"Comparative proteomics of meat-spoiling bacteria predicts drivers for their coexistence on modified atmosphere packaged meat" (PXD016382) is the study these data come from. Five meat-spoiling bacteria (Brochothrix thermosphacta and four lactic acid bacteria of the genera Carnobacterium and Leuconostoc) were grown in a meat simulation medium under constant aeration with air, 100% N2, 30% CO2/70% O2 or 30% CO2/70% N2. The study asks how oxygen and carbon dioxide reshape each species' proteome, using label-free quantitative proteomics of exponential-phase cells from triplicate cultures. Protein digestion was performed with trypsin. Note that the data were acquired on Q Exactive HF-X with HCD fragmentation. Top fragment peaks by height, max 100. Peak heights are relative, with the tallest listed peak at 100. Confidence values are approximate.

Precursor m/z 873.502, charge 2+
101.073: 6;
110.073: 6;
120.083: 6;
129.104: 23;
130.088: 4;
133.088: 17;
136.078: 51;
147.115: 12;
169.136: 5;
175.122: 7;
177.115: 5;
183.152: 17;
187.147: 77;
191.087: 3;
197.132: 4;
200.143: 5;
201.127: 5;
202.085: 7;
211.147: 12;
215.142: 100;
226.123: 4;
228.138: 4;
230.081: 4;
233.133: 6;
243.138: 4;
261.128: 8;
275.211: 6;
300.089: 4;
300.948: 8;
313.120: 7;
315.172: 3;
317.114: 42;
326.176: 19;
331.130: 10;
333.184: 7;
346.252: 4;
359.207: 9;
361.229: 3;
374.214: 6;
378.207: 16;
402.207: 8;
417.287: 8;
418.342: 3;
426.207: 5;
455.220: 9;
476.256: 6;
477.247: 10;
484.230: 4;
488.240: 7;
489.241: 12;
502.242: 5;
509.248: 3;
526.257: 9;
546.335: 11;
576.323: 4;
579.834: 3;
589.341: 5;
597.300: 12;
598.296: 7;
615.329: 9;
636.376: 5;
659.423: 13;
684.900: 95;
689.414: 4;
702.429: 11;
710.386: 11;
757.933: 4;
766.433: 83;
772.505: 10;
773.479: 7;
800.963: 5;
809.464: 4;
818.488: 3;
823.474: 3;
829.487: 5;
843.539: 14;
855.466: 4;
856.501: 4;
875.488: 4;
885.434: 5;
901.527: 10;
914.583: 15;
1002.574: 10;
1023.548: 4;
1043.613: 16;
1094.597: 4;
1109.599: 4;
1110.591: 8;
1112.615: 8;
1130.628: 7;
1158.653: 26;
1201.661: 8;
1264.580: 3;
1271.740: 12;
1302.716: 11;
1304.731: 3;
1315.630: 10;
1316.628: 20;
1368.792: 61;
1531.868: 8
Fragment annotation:
m/z 147.115: y1
m/z 275.211: y2
m/z 346.252: y3
m/z 417.287: y4
m/z 546.335: y5
m/z 659.423: y6
m/z 772.505: y7
m/z 843.539: y8
m/z 914.583: y9
m/z 1158.653: y11
m/z 579.834: y11++
m/z 1271.740: y12
m/z 636.376: y12++
m/z 1368.792: y13
m/z 684.900: y13++
m/z 1531.868: y14
m/z 766.433: y14++
m/z 215.142: b2
m/z 378.207: b3
m/z 129.104: y1-H2O
m/z 130.088: y1-NH3
m/z 197.132: b2-H2O
m/z 187.147: a2
m/z 183.152: int. PL-CO
m/z 200.143: int. AK
m/z 211.147: int. PL
m/z 233.133: int. YP-CO
m/z 243.138: int. IE
m/z 261.128: int. YP
m/z 326.176: int. PLD
m/z 374.214: int. IYP
m/z 455.220: int. PLDE
m/z 489.241: int. YPLD
m/z 526.257: int. PLDEA
m/z 597.300: int. PLDEAA
m/z 136.078: Y immonium
Peptide: TIYPLDEAAIIEAAKK (99%)
Modified residues: none
Monoisotopic mass: 1744.9611 Da
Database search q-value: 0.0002
Protein's organism: Brochothrix thermosphacta
Precursor neutral mass: 1744.989 Da
Order not fixed by the main ion series: T1-I2, D6-E7